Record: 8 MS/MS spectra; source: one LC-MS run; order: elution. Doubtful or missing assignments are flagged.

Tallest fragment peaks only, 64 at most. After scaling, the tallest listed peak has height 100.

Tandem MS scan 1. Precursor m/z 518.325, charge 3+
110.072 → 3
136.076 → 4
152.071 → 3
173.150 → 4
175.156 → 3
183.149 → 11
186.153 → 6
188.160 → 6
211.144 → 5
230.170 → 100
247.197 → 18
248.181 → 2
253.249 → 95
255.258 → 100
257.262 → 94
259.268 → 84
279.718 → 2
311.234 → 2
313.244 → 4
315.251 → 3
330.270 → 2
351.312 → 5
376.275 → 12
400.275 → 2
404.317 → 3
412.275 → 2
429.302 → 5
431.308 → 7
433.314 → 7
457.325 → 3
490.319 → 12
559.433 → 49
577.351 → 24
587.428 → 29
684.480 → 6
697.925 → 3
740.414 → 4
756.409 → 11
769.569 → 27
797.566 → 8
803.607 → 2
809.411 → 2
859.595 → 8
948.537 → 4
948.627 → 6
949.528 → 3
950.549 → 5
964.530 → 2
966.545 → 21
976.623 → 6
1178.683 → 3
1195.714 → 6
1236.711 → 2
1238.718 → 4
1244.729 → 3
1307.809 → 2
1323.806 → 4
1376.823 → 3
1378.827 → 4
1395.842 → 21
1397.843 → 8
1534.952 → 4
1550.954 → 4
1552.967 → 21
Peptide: not identified

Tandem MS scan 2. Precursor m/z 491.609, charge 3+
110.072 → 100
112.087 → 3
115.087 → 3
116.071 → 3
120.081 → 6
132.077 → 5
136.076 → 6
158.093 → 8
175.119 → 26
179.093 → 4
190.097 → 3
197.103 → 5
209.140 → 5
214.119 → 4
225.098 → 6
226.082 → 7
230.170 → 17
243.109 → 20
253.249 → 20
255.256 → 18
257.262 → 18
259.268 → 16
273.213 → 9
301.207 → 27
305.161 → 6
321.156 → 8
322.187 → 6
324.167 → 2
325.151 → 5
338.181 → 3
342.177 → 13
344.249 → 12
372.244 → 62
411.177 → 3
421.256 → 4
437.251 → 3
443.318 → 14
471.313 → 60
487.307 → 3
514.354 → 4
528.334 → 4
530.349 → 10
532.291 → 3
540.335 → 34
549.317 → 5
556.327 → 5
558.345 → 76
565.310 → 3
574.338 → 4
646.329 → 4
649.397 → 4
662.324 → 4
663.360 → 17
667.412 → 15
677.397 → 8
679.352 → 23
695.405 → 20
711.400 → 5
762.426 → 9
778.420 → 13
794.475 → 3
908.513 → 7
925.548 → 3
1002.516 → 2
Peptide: unknown

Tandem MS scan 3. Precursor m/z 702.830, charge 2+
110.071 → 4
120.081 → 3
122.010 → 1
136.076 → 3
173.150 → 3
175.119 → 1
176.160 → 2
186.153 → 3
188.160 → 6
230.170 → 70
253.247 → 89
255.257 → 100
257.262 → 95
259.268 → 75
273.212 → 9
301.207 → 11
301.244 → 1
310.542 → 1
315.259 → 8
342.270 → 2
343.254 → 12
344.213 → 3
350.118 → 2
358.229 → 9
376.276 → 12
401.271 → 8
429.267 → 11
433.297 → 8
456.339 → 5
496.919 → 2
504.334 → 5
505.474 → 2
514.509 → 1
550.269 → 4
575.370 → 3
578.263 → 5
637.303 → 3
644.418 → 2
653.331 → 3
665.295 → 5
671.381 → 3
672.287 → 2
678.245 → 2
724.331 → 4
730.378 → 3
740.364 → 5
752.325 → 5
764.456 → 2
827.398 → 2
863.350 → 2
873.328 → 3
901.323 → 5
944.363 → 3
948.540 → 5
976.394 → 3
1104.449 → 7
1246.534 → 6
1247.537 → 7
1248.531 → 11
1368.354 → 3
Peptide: [+229.1629]-AGAC[+45.9877]SSC[+45.9877]AGK[+229.1629], probability 0.40
Peak annotations:
376.28,y1
433.30,y2
504.33,y3
653.33,y4
740.36,y5
827.40,y6
976.39,y7
1104.45,y9
301.21,b1
358.23,b2
429.27,b3
578.26,b4
665.30,b5
752.33,b6
901.32,b7
273.21,a1
401.27,a3
550.27,a4
637.30,a5
724.33,a6
873.33,a7
230.17,intact tag

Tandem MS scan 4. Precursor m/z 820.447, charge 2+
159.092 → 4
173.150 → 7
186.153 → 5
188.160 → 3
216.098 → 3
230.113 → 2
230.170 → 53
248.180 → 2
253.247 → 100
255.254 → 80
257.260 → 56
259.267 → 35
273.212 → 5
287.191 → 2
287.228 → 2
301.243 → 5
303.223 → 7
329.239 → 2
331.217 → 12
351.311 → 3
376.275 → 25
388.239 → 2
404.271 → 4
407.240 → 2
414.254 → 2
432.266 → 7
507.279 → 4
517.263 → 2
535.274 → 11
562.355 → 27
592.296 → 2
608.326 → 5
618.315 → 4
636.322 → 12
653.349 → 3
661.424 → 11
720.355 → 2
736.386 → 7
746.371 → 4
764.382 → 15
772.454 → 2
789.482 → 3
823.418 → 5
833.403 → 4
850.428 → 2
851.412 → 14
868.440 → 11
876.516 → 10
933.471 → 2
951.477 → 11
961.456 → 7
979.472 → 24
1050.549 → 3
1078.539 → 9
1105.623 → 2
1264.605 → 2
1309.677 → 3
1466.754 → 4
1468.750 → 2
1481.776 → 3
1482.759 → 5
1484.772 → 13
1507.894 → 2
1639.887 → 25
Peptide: [+229.1629]-TTCTQSQVWK[+229.1629], probability 0.90
Peak annotations:
376.28,y1
562.36,y2
661.42,y3
789.48,y4
876.52,y5
1105.62,y7
1309.68,y9
331.22,b1
432.27,b2
535.27,b3
636.32,b4
764.38,b5
851.41,b6
979.47,b7
1078.54,b8
772.45,y4-NH3
414.25,b2-H2O
517.26,b3-H2O
618.32,b4-H2O
746.37,b5-H2O
833.40,b6-H2O
961.46,b7-H2O
303.22,a1
404.27,a2
507.28,a3
608.33,a4
736.39,a5
823.42,a6
951.48,a7
1050.55,a8
1639.89,prec
159.09,Imm-W
230.17,intact tag

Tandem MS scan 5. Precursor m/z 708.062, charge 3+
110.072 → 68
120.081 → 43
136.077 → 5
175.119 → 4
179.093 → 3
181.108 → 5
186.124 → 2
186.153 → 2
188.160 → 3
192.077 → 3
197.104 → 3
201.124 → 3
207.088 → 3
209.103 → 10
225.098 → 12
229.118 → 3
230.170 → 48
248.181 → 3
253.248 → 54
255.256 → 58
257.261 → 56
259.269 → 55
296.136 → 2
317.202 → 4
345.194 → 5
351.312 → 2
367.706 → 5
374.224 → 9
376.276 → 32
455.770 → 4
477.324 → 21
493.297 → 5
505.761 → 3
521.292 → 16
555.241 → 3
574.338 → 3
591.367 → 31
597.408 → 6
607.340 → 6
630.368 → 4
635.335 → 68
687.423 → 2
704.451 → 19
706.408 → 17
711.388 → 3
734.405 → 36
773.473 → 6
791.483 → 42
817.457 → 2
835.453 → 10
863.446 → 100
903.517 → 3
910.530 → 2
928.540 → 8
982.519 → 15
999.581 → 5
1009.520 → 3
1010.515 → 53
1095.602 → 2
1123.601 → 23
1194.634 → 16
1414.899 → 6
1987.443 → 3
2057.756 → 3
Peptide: [TMT6plex]-SGFNVEFLAHSLNTK[TMT6plex], probability 0.99
Molecular formula: C91[13C]8H154N22[15N]2O27; Matched intensity: 72%
Peak annotations:
376.28,y1
477.32,y2
591.37,y3
704.45,y4
791.48,y5
928.54,y6
999.58,y7
630.37,y9^2
317.20,b1
374.22,b2
521.29,b3
635.34,b4
734.41,b5
863.45,b6
1010.52,b7
1123.60,b8
1194.63,b9
574.34,y3-NH3
687.42,y4-NH3
773.47,y5-H2O
910.53,y6-H2O
455.77,y6-H2O^2
493.30,a3
607.34,a4
706.41,a5
835.45,a6
982.52,a7
1095.60,a8
181.11,int(AH-CO)
197.10,int(HS-CO)
201.12,int(SL)
207.09,int(HS-H2O)
209.10,int(AH)
225.10,int(HS)
229.12,int(VE)
296.14,int(AHS)
110.07,Imm-H
120.08,Imm-F
230.17,intact tag

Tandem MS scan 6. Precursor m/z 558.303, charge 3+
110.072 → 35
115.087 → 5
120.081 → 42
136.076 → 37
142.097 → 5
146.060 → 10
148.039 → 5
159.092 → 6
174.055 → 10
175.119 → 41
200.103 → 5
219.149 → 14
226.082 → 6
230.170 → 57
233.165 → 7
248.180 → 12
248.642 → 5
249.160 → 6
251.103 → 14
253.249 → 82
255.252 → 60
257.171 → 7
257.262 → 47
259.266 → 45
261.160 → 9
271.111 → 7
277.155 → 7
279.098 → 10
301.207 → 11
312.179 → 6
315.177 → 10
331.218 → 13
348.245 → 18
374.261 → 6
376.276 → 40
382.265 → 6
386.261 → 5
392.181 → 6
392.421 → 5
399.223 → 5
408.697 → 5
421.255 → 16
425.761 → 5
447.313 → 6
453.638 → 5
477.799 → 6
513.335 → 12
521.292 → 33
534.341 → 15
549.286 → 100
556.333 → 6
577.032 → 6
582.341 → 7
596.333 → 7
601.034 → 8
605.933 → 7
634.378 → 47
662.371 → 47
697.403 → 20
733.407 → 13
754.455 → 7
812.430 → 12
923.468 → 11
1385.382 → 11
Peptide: [TMT6plex]-TW[Dioxidation]LAQDYLFVR, probability 0.90
Molecular formula: C76[13C]4H118N17[15N]O21; Matched intensity: 45%
Peak annotations:
175.12,y1
421.26,y3
534.34,y4
697.40,y5
812.43,y6
331.22,b1
549.29,b2
662.37,b3
733.41,b4
923.47,y7-NH3
521.29,a2
634.38,a3
392.18,int(DYL)
120.08,Imm-F
136.08,Imm-Y
159.09,Imm-W
230.17,intact tag

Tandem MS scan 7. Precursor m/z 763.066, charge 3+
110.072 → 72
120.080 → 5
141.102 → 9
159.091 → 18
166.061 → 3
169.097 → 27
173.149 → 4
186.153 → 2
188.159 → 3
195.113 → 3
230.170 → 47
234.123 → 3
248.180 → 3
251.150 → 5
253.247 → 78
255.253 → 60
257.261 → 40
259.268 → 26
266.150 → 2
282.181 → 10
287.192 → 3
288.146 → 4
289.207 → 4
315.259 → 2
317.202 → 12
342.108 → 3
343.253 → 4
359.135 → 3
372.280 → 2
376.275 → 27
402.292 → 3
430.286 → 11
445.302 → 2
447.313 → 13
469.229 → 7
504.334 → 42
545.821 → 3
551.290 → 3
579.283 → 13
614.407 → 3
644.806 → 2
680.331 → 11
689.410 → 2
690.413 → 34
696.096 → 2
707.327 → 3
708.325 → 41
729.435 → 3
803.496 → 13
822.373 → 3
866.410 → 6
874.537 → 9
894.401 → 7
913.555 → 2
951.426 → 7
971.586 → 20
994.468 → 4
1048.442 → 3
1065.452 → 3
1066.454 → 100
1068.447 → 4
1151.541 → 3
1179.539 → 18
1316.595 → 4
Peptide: [+229.1629]-SLC[+45.9877]EWGDLHPALWGAK[+229.1629], probability 0.90
Peak annotations:
376.28,y1
447.31,y2
504.33,y3
690.41,y4
803.50,y5
874.54,y6
971.59,y7
317.20,b1
430.29,b2
579.28,b3
708.33,b4
894.40,b5
951.43,b6
1066.45,b7
1179.54,b8
1316.60,b9
707.33,b10^2
1048.44,b7-H2O
289.21,a1
402.29,a2
551.29,a3
680.33,a4
866.41,a5
1151.54,a8
141.10,int(PA-CO)
169.10,int(PA)
251.15,int(LH)
282.18,int(PAL)
359.14,int(WGD)
110.07,Imm-H
159.09,Imm-W
230.17,intact tag

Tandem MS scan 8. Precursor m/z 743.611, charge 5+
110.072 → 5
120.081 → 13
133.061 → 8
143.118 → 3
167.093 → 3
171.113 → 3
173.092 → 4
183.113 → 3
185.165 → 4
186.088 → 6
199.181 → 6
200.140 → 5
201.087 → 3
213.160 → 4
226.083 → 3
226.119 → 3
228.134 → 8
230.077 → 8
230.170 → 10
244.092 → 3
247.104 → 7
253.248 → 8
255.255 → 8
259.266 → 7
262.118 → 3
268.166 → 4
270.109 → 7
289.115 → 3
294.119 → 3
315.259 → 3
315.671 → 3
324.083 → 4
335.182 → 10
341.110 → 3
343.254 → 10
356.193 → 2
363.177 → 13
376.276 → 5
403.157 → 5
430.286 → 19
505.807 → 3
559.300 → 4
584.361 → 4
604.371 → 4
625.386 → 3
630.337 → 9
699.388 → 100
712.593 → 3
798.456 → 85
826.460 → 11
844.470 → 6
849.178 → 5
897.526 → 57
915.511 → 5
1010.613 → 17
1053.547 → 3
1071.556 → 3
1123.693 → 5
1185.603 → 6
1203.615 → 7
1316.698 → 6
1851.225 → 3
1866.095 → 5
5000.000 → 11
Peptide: [TMT6plex]-LSPGDVVIIPAGHPVAITASSNLNLLGFGINAENN, probability 0.90
Molecular formula: C163[13C]4H270N43[15N]O51; Matched intensity: 75%
Peak annotations:
133.06,y1
247.10,y2
343.25,b1
430.29,b2
584.36,b4
699.39,b5
798.46,b6
897.53,b7
1010.61,b8
1123.69,b9
1866.10,b17
230.08,y2-NH3
1203.62,y24-NH3^2
315.26,a1
143.12,int(VA-CO)
171.11,int(VA)
173.09,int(TA)
185.17,int(VI-CO)
186.09,int(NA)
200.14,int(NL-CO)
201.09,int(AE)
213.16,int(VI)
226.08,int(EN-H2O)
226.12,int(PAG)
228.13,int(NL)
244.09,int(EN)
262.12,int(GFG)
268.17,int(PVA)
270.11,int(PGD)
289.12,int(SSN)
356.19,int(GINA)
363.18,int(PAGH)
559.30,int(PAGHPV)
110.07,Imm-H
120.08,Imm-F
230.17,intact tag

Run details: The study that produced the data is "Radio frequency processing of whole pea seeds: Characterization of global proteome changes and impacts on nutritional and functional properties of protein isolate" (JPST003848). The sample was prepared from Lathyrus oleraceus subsp. oleraceus. Sample conditions: material: seed protein isolate. The protease here was trypsin. Source instrument: Q Exactive.